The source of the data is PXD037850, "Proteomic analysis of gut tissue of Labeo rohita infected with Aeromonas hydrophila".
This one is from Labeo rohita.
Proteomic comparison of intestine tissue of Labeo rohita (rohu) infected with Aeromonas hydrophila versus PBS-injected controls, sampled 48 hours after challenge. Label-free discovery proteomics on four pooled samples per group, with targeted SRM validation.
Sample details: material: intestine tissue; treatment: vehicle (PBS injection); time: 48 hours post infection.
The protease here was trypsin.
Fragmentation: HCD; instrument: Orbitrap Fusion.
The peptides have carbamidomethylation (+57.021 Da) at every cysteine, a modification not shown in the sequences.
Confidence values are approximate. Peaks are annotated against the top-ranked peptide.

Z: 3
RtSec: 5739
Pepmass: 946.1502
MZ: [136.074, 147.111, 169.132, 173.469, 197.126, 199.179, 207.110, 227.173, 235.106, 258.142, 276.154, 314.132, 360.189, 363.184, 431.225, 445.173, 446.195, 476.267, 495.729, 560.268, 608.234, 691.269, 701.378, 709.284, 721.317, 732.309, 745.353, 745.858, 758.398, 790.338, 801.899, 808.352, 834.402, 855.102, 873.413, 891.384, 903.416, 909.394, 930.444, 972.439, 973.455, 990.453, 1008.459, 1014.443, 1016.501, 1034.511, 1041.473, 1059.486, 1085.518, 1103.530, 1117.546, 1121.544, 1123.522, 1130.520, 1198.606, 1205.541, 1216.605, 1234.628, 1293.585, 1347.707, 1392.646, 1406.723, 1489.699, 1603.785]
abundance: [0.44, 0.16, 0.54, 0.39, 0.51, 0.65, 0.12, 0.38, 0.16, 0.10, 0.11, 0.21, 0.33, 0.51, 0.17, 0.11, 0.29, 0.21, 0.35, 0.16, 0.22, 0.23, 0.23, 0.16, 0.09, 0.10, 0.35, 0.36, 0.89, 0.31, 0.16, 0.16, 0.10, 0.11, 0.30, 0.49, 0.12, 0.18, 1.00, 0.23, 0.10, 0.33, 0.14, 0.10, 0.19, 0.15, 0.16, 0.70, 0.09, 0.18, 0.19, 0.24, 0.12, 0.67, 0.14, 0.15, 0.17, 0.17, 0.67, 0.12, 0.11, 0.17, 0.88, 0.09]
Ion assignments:
m/z 147.11: y1 +K
m/z 276.15: y2 +E
m/z 363.18: y3 +S
m/z 476.27: y4 +L
m/z 701.38: y6 +PQ
m/z 758.40: y7 +G
m/z 873.41: y8 +D
m/z 930.44: y9 +G
m/z 1059.49: y10 +E
m/z 1130.52: y11 +A
m/z 1293.59: y12 +Y
m/z 1392.65: y13 +V
m/z 1489.70: y14 +P
m/z 745.35: y14 2+
m/z 801.90: y15 2+ +L
m/z 227.17: b2 +LL
m/z 834.40: b7
m/z 1034.51: b9 +TV
m/z 1234.63: b11 +TV
m/z 1347.71: b12 +L
m/z 258.14: y2-H2O
m/z 1041.47: y10-H2O
m/z 1016.50: b9-H2O
m/z 1117.55: b10-H2O
m/z 1216.61: b11-H2O
m/z 199.18: a2
m/z 169.13: internal PV-CO
m/z 197.13: internal PV
m/z 207.11: internal YA-CO
m/z 235.11: internal YA
m/z 314.13: internal PDT
m/z 360.19: internal PVY
m/z 431.23: internal PVYA
m/z 445.17: internal PDTM
m/z 560.27: internal PVYAE
m/z 608.23: internal PDTMY
m/z 709.28: internal PDTMYT
m/z 136.07: Imm-Y
m/z 745.86: y14 2+ iso1
Putative peptide: LLPDTMYTVTVLPVYAEGDGPQLSEK [almost certain, 99%]
Modified residues: none | Mass error: +1.3 ppm | Bond coverage: 17 of 25 | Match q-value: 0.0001 | Order not fixed by the main ion series: P3-Y7, T8-V9, T10-V11, P21-Q22